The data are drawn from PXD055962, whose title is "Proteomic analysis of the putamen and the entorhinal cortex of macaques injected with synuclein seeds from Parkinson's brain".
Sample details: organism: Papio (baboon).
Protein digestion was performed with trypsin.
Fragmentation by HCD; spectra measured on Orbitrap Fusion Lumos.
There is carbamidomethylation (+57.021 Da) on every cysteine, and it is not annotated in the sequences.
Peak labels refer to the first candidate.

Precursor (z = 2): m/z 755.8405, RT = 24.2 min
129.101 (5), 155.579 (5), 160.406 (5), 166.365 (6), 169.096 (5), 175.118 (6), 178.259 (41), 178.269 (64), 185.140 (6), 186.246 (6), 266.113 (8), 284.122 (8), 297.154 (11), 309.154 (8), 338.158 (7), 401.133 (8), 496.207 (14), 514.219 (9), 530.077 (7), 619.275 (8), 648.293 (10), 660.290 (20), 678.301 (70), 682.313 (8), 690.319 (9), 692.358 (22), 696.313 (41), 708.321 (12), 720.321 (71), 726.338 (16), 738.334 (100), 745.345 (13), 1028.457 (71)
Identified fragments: y1 175.12 | b3-H2O 266.11 | b3 284.12 | b7-H2O 619.28 | y6 648.29 | y14-H2O(2+) 682.31 | y7 745.35 | y10 1028.46
Proposed peptide: EGPAQPGEPEAEGSR
P(correct): 90%
Alternative assignments: none found
Modifications: none
Formula: C61H95N19O26
Calculated monoisotopic mass: 1509.6696 Da
Precursor mass error: -2.1 ppm
Explained intensity: 19%
Bond coverage: 5 of 14
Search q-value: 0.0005
Measured neutral mass: 1509.666 Da
Stretches of unproven order: E1-P3, A4-Q5, P6-E8, E10-S14